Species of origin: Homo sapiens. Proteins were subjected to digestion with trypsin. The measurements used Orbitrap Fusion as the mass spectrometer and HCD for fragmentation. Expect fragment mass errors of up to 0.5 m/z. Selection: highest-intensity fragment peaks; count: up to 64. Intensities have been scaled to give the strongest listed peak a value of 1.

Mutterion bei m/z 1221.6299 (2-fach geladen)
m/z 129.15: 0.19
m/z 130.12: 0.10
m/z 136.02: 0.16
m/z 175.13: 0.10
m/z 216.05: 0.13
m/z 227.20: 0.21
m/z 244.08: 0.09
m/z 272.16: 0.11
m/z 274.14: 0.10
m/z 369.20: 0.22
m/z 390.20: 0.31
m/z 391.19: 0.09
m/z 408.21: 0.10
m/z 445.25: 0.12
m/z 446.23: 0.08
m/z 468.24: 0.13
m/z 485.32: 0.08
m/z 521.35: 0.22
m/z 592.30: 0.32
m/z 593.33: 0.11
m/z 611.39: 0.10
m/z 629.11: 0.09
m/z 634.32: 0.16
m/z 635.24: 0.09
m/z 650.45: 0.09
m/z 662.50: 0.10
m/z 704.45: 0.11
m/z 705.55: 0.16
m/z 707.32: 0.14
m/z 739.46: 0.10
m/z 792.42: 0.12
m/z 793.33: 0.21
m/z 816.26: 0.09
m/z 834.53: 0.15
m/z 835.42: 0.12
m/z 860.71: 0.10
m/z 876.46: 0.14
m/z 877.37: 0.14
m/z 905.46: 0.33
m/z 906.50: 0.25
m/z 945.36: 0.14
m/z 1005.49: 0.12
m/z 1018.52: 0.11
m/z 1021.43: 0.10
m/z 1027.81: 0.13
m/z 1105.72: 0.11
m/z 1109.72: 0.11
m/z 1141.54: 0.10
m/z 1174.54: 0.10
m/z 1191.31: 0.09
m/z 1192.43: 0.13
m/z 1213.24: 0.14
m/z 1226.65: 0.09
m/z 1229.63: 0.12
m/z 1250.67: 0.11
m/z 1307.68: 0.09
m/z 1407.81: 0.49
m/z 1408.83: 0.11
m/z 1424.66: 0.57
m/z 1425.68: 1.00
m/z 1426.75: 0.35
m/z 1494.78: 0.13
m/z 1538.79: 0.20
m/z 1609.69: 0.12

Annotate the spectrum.
y(14) at 1424.66, b(8) at 905.46, y(6) at 592.30, b(3) at 390.20, b(4) at 521.35, b(2) at 227.20, y(1)-18 at 129.15, b(5) at 634.32, b(6) at 705.55, imm Y at 136.02, b(7) at 834.53, y(8) at 876.46, b(9) at 1018.52, y(6) iso1 at 593.33, y(11) at 1141.54, y(7) at 739.46, b(3) iso1 at 391.19, b(5) iso1 at 635.24

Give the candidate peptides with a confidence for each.
LLYMLAEALPVSHGAHFSGDVSK
Conf.: 99%

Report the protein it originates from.
Exportin-T (XPOT, O43592), residues 452 to 474.

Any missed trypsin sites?
There are none.

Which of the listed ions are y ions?
y6, y7, y8, y11 and y14.